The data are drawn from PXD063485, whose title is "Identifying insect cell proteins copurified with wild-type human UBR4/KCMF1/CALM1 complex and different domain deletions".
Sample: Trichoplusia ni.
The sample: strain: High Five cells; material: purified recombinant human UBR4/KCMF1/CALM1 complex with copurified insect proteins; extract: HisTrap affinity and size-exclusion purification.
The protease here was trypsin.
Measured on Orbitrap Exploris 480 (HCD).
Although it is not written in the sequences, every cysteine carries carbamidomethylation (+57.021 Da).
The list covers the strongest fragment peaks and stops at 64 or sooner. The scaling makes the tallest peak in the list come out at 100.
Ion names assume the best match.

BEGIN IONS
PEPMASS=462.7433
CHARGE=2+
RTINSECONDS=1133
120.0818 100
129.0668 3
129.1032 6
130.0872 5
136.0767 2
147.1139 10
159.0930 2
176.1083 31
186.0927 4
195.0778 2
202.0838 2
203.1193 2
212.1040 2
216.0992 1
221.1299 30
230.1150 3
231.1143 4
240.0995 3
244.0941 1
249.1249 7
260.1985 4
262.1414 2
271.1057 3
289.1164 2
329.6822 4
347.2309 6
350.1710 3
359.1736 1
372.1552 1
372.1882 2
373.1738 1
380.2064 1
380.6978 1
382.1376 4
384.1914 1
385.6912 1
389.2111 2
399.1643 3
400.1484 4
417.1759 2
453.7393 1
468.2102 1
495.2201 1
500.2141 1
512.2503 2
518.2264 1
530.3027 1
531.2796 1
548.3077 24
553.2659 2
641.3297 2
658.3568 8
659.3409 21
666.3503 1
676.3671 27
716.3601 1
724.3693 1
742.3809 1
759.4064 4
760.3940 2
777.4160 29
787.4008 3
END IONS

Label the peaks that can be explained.
147.1139	y1+ +K
260.1985	y2+ +L
347.2309	y3+ +S
548.3077	y5+ +SN
676.3671	y6+ +Q
777.4160	y7+ +T
389.2111	y7++
249.1249	b2+ +FT
129.1032	y1-H2O+
130.0872	y1-NH3+
531.2796	y5-NH3+
658.3568	y6-H2O+
659.3409	y6-NH3+
329.6822	y6-H2O++
759.4064	y7-H2O+
760.3940	y7-NH3+
380.2064	y7-H2O++
380.6978	y7-NH3++
231.1143	b2-H2O+
359.1736	b3-H2O+
221.1299	a2+
453.7393	precursor-H2O++
202.0838	int SN
212.1040	int TQ-H2O
216.0992	int QS
230.1150	int TQ
271.1057	int SNS-H2O
289.1164	int SNS
417.1759	int QSNS
120.0818	imm(F)

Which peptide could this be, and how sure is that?
FTQSNSLK
Estimated probability: 0.99

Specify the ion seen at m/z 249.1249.
m/z 249.1249: b2+, the first 2 residues (FT), charge 1+.

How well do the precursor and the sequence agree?
We calculate m/z 462.7429, so the error is +0.9 ppm.